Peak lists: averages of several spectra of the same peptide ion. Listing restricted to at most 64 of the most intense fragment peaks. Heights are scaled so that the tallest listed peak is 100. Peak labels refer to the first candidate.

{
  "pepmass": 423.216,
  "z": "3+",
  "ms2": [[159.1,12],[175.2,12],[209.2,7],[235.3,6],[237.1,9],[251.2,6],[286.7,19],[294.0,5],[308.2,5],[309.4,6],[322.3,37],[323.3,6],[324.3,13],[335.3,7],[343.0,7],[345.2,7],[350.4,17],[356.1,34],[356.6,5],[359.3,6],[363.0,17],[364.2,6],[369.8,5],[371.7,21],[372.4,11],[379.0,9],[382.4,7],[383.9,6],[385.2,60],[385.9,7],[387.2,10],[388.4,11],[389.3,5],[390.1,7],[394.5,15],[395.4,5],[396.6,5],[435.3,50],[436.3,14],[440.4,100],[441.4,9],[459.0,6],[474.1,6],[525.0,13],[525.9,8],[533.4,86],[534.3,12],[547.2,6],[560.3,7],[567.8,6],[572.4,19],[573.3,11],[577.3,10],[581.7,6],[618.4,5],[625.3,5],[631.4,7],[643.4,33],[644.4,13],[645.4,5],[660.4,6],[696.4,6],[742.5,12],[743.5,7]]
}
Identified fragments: 440.4 (y7(2+)) | 533.4 (y8(2+)) | 385.2 (y9(3+)) | 435.3 (y3) | 322.3 (y2 or y5(2+)) | 356.1 (y8(3+)) | 643.4 (y5) | 371.7 (y6(2+)) | 286.7 (y4(2+)) | 572.4 (y4) | 436.3 (y3+i) | 644.4 (y5+i) | 159.1 (imm. W) | 742.5 (y6) | 175.2 (y1) | 577.3 (y9(2+)) | 743.5 (y6+i) | 696.4 (b6) | 625.3 (b5)
Peptide call: DSWHVAHIFR [99%]
Explained intensity: 61%; Cleavages seen: 8 of 9; Source protein: Uncharacterized oxidoreductase YhhX (yhhX, P46853); Residues: 27-36; Order not fixed by the main ion series: I8-F9

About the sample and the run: The material is from Escherichia coli. MS/MS fragmentation: CID. MS2 resolution: low (0.5 m/z tolerance).